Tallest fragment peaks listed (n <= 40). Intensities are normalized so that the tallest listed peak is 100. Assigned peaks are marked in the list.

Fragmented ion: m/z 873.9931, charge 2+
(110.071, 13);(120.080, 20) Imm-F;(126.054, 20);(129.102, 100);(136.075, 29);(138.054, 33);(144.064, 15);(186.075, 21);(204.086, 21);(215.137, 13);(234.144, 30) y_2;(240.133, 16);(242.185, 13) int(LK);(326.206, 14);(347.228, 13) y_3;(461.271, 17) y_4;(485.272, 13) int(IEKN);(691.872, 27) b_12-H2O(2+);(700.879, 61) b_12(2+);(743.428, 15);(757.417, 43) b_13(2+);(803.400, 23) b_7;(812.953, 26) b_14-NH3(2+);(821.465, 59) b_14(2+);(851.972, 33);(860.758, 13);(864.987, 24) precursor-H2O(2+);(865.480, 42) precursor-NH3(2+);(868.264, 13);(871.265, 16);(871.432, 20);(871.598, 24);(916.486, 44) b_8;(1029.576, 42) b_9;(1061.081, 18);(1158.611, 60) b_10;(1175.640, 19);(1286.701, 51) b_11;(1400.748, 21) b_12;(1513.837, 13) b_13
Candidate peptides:
#1 TPTRFAEIIEKNLKS (confidence 99%)
PTMs: none
Share of listed intensity explained: 58%
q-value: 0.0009
From protein: Cytosol aminopeptidase (LAP3, P28838)
Species: Homo sapiens
Neutral mass: 1745.972 Da

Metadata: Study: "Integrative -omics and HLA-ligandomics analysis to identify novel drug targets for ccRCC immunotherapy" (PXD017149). The analysed material came from Homo sapiens. The sample: material: tumor tissue; clinical group: clear cell renal cell carcinoma; extract: HLA class II peptides (Tü39 and L243 immunoprecipitation). These are peptides measured without any protease digest. Spectra were recorded on LTQ Orbitrap using HCD fragmentation.